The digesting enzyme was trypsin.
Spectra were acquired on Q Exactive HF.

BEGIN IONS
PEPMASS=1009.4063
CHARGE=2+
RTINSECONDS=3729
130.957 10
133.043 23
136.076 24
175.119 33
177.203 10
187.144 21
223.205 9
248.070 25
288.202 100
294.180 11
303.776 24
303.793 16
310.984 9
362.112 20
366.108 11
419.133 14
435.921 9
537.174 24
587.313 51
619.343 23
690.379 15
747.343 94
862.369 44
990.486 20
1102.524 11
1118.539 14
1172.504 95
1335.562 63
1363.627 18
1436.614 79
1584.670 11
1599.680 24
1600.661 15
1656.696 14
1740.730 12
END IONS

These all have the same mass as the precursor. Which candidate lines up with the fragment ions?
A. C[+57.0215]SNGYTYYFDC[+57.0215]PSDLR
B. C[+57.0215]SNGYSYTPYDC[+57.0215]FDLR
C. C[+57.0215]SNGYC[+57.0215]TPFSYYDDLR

Result: A, C[+57.0215]SNGYTYYFDC[+57.0215]PSDLR. How many b and y ions does each candidate match? 13 for A, 8 for B and 8 for C.

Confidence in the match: confident
What each peak is: 175.119 y1 +R, 288.202 y2 +L, 587.313 y5 +PSD, 747.343 y6 +C[+57.0215], 862.369 y7 +D, 1172.504 y9 +YF, 1335.562 y10 +Y, 1436.614 y11 +T, 1599.680 y12 +Y, 1656.696 y13 +G, 248.070 b2 +C[+57.0215]S, 362.112 b3 +N, 419.133 b4 +G, 133.043 a1, 136.076 imm. Y